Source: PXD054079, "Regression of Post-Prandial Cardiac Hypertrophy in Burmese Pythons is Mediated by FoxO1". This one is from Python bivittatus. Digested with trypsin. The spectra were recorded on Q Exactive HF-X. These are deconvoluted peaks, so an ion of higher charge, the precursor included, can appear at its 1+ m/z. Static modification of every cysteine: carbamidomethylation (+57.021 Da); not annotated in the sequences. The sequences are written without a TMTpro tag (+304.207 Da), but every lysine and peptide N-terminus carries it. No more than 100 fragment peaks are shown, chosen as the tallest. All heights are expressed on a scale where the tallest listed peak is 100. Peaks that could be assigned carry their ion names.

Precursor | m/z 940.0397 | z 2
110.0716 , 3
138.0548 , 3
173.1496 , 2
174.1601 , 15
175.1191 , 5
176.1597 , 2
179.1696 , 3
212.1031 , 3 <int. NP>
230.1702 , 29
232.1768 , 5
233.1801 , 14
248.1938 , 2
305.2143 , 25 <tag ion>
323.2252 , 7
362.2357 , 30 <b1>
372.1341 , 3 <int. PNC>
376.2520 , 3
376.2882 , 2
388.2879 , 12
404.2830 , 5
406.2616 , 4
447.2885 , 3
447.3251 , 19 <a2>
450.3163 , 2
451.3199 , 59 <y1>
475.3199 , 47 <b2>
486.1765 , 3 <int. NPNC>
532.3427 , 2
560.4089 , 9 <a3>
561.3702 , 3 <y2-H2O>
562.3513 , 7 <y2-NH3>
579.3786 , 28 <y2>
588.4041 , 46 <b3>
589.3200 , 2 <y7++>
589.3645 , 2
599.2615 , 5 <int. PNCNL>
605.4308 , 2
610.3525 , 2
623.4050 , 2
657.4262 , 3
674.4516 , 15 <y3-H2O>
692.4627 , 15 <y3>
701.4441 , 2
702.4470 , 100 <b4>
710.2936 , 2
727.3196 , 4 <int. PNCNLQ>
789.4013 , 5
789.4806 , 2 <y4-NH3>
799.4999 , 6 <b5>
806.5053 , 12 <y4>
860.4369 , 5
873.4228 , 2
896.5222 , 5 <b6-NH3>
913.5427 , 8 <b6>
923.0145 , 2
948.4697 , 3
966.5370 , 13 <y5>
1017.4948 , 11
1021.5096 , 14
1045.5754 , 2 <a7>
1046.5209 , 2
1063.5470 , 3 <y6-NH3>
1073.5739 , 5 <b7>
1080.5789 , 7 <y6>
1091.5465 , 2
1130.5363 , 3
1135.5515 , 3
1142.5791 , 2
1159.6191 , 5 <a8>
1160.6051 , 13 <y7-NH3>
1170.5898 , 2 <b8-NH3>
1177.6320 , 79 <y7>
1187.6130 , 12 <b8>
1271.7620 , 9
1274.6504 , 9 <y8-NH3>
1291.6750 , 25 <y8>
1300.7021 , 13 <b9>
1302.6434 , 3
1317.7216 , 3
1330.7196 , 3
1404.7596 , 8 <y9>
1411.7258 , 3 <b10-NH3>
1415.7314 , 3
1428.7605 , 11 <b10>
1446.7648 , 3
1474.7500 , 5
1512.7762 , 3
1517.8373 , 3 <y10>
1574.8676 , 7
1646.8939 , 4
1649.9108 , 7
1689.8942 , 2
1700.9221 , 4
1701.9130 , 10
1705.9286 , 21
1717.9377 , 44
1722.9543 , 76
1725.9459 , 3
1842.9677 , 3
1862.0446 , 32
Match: GLLNPNCNLQK, 0.99
Modifications: only the fixed ones
Molecular formula: C69[13C]14H141N19[15N]4O23S
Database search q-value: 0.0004
Species: Python bivittatus
Measured neutral mass: 1878.065 Da
Order not shown by the fragments: none